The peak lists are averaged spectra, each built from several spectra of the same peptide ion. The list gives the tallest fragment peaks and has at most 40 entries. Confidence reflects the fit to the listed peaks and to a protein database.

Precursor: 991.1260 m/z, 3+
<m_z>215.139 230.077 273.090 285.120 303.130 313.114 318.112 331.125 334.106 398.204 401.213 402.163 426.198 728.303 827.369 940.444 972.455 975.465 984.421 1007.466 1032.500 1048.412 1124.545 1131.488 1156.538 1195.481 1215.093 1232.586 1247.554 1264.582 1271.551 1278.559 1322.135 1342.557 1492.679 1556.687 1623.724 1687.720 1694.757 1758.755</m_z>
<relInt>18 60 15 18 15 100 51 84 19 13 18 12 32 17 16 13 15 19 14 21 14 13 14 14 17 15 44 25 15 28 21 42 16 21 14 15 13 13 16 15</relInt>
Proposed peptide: DNTISEGQIAALAMTIFFHDM[+15.9949]TM[+15.9949]PER [0.99]
Modifications: oxidation on M21 and oxidation on M23
Chemical formula: C127H199N33O43S3
Theoretical neutral mass: 2970.3562 Da
Explained intensity: 71%
Species: Escherichia coli
Fragment matches: int TI (215.14) | b2 (230.08) | a3 (303.13) | b3-H2O (313.11) | b3 (331.13) | y3 (401.21) | int SEGQ (402.16) | b4-H2O (426.20) | b9-H2O (940.44) | y17-CH4SO^2 (975.47) | y8-CH4SO (984.42) | y17^2 (1007.47) | y8 (1048.41) | y20-CH4SO^2 (1124.55) | y9-CH4SO (1131.49) | y20^2 (1156.54) | y9 (1195.48) | y22-CH4SO^2 (1232.59) | y22^2 (1264.58) | y10-CH4SO (1278.56) | y10 (1342.56) | y12-CH4SO (1492.68) | y12 (1556.69) | y13-CH4SO (1623.72) | y13 (1687.72) | y14-CH4SO (1694.76) | y14 (1758.76)

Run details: The sample derives from Escherichia coli. Precursor fragmentation: HCD.